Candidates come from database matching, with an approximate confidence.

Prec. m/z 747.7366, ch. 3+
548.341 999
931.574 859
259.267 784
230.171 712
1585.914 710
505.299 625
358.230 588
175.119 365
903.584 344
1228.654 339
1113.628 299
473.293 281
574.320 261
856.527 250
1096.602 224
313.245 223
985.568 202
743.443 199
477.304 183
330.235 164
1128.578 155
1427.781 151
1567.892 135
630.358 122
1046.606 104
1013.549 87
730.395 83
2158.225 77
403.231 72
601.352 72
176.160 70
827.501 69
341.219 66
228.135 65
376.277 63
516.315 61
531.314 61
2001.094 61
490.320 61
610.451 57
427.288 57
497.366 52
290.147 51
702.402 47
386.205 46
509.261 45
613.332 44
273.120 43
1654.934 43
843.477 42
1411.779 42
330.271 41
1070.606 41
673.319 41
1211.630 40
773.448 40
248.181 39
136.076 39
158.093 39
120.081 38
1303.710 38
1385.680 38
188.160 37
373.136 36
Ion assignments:
120.081,imm(F)
158.093,y1-NH3
175.119,y1
228.135,int LN
230.171,intact tag
273.120,y2-NH3
290.147,y2
330.235,a1
341.219,int LLN
358.230,b1
373.136,int DQE
386.205,y3-NH3
403.231,y3
473.293,int K(tmt)D
477.304,a2
505.299,b2
509.261,int C(triox)K(tmt)
516.315,y4
601.352,int K(tmt)DQ
613.332,y5-NH3
630.358,y5
730.395,int K(tmt)DQE
743.443,y6
856.527,y7
985.568,y8
1013.549,b4
1096.602,y9-NH3
1113.628,y9
1128.578,b5
1211.630,y10-NH3
1228.654,y10
1385.680,b7
1567.892,y11-H2O
1585.914,y11
Proposed peptides: {"(tmt)-QFC(triox)K(tmt)DQELLNILDR": 0.90}
PTMs: a TMT 6/10/11-plex tag on the N-terminus, trioxidation on C3 and a TMT 6/10/11-plex tag on K4
Error: +0.1 ppm
Share of listed intensity explained: 57%
Order taken from the database: none

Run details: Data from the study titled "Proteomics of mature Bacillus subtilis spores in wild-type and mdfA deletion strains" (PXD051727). Material from Bacillus subtilis PY79 was analysed. Experimental condition: strain: PY79; material: mature spores; extract: high pH reversed-phase peptide fraction; fraction: 4. The protease used was trypsin. Measurements were performed with Orbitrap Fusion as the instrument.